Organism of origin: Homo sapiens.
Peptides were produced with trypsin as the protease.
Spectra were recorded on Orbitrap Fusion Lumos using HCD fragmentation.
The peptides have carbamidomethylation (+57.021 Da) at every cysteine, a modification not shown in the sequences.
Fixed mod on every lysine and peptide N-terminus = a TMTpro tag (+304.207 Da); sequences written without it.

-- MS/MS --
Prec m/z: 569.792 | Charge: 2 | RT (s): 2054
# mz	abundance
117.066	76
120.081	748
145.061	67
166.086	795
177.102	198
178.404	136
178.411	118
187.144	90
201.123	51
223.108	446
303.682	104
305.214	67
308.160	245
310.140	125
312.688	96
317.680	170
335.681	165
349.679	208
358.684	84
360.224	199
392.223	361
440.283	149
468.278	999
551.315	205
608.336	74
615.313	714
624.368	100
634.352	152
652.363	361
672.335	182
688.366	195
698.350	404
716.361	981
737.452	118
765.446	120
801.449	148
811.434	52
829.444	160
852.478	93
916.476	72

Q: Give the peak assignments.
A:
- y1 +F, 166.086
- y2 +G, 223.108
- y3 +S, 310.140
- b1 +Y, 468.278
- b2 +M[Oxidation], 615.313
- b3 +T, 716.361
- b4 +I, 829.444
- b5 +S, 916.476
- b2-CH4SO, 551.315
- b3-CH4SO, 652.363
- b3-H2O, 698.350
- b4-CH4SO, 765.446
- b4-H2O, 811.434
- b5-CH4SO, 852.478
- a1, 440.283
- a3, 688.366
- a4, 801.449
- internal SG-CO, 117.066
- internal SG, 145.061
- internal IS, 201.123
- imm. F, 120.081
- intact tag, 305.214

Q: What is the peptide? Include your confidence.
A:
1) YM[Oxidation]TISGF (99%)